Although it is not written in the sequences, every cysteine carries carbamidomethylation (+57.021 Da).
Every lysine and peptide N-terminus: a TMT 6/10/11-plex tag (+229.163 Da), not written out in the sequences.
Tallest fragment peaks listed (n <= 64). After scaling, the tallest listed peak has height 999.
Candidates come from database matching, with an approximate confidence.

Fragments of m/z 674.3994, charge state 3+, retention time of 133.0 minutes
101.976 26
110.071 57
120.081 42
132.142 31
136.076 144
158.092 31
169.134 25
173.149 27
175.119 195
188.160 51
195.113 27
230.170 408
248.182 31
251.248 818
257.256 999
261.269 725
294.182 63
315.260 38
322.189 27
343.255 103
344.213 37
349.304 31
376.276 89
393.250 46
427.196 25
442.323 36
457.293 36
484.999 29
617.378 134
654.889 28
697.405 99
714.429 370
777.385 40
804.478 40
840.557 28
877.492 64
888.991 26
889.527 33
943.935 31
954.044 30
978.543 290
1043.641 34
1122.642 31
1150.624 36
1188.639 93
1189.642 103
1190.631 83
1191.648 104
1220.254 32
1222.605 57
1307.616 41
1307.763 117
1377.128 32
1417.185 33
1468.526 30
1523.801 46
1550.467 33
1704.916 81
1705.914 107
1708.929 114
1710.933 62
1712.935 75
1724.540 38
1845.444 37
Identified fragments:
175.119  y1
322.189  y2
617.378  y5
714.429  y6
877.492  y7
978.543  y8
1222.605  y10
343.255  b1
442.323  b2
1043.641  b5
1307.763  b7
158.092  y1-NH3
697.405  y6-NH3
315.260  a1
294.182  int. PPV
393.250  int. PPVV
120.081  immonium F
136.076  immonium Y
230.170  tag ion
Candidate: LVKEDTYPPVVFR 99%
PTMs: only the fixed ones | Chemical formula: C90[13C]8H155N19[15N]2O24 | Precursor mass error: +0.0 ppm | Bond coverage: 9 of 12 | From protein: Switch-associated protein 70 (MGAL_10B037953, A0A8B6D599) | Residues: 116-128 | Measured neutral mass: 2020.176 Da

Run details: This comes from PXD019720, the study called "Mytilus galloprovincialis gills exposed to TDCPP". The sample material stems from Mytilus galloprovincialis. Sample details: run type: fraction series; material: gills; mixed conditions: control, solvent control (acetone) and TDCPP 10 µg/L at 7 and 28 days; extract: high pH reversed-phase peptide fraction; fraction: fraction 6. The peptides result from digestion with trypsin. The spectra were recorded on LTQ Orbitrap Elite.